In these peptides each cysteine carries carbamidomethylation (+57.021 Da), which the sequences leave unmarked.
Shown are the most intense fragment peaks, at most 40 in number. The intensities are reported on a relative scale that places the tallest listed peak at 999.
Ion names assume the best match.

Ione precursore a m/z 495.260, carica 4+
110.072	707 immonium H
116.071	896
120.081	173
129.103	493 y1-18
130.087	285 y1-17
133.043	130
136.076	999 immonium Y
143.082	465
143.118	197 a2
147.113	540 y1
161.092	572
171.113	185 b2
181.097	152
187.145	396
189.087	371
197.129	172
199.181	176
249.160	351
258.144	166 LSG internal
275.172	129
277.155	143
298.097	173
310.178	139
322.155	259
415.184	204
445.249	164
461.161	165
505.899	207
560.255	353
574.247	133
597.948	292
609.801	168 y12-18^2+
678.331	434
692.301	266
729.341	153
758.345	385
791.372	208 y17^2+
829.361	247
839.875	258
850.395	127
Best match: VALLSGGGSGHEPAHAGYIGK
Estimated confidence: weak
Runners-up: KSDQDAFKASGEKPITQK, very weak
Precursor neutral mass: 1977.011 Da

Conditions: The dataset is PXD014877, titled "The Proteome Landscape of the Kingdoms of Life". Sample details: organism: Gallus gallus; fraction: high-pH fraction 7. Digestion of the proteins employed trypsin. Precursors were fragmented using HCD; instrument: Q Exactive.